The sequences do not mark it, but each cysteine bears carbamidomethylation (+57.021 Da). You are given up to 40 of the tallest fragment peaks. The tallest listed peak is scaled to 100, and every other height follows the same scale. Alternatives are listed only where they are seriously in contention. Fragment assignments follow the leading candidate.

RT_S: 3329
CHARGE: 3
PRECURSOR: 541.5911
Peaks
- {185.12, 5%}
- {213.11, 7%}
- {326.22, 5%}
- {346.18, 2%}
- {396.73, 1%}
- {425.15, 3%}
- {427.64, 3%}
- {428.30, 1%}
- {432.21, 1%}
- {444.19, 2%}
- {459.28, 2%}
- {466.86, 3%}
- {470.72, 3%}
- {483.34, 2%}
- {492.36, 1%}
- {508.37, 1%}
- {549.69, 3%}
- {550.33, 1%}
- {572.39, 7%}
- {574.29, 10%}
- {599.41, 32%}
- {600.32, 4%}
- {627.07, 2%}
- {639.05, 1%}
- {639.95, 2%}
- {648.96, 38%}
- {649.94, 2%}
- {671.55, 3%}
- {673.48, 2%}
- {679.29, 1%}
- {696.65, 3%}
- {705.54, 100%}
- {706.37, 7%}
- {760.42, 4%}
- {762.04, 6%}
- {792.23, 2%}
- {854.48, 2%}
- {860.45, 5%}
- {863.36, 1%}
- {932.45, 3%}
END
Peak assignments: 459.28: y4 | 574.29: y5 +D | 760.42: y7 +SV | 863.36: b8 | 696.65: b13^2+ | 572.39: y11-H2O^2+ | 932.45: b9-H2O | 466.86: b9-H2O^2+
Interpretation: EGFQGCLASVDLNGR (probable, 90%)
Modified residues: only the fixed ones
Calculated monoisotopic mass: 1621.7519 Da
Error: -0.2 ppm
Share of listed intensity explained: 12%
Cleavages seen: 4 of 14
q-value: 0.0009

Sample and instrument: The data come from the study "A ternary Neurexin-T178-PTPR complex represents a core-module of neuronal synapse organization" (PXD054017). Organisms in this study: Mus musculus and Rattus norvegicus. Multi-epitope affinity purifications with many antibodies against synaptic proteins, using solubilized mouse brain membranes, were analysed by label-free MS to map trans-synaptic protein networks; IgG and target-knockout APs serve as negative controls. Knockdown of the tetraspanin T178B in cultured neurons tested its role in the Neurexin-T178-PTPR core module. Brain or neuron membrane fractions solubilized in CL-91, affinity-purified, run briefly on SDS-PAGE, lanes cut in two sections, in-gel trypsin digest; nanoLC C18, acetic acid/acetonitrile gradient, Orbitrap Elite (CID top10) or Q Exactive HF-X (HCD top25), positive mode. Recorded for this sample: material: brain membrane fraction; treatment: affinity purification with anti-NXPH3; method: Orbitrap Elite, CID top10. Digest: trypsin. MS2 fragmentation method: CID. Expect fragment mass errors of up to 0.5 m/z.